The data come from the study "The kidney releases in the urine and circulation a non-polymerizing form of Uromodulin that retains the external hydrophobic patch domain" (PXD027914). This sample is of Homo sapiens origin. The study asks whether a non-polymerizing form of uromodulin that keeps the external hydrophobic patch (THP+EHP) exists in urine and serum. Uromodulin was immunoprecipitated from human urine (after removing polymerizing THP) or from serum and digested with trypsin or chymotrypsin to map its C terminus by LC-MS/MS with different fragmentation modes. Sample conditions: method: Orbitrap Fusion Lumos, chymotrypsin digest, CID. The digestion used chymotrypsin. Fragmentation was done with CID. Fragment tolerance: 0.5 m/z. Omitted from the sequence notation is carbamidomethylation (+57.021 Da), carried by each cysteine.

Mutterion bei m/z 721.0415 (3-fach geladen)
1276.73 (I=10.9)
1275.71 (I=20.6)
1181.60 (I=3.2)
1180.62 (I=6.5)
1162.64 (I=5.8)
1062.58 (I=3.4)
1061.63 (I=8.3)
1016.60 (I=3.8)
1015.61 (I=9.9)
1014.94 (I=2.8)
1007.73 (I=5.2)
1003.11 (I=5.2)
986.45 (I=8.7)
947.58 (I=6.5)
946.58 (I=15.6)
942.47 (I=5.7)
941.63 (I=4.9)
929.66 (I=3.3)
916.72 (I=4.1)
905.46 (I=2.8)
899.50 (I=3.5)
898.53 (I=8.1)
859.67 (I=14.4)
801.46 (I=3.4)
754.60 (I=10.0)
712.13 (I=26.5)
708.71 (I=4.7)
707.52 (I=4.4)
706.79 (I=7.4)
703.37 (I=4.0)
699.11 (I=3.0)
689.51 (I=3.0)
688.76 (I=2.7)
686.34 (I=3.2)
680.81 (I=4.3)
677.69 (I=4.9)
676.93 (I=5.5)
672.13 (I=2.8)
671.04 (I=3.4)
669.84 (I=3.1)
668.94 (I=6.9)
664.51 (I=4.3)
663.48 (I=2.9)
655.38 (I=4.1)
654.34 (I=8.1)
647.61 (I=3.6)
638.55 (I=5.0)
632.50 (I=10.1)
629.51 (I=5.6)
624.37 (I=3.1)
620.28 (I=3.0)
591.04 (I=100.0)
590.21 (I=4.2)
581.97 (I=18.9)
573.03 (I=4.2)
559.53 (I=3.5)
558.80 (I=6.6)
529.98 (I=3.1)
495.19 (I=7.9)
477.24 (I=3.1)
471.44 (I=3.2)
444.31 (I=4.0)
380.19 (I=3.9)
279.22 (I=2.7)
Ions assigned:
y4	444.31
y6 +PL	654.34
y7 +F	801.46
y8 +P	898.53
b3 +HLE	380.19
b9 2+	558.80
b10 2+ +F	632.50
b11 2+ +P	680.81
b12 2+ +F	754.60
b14 2+ +PL	859.67
b17 2+ +PKS	1015.61
y6 isotope	655.38
y8 isotope	899.50
Peptide call: HLEHNNLEEFPFPLPKSL (confidence 0.99)
Modifications: none | Calculated monoisotopic mass: 2160.1004 Da | Error: +1.1 ppm | Matched intensity: 19% | Stretches of unproven order: H1-E3, H4-E9, P13-L14, P15-S17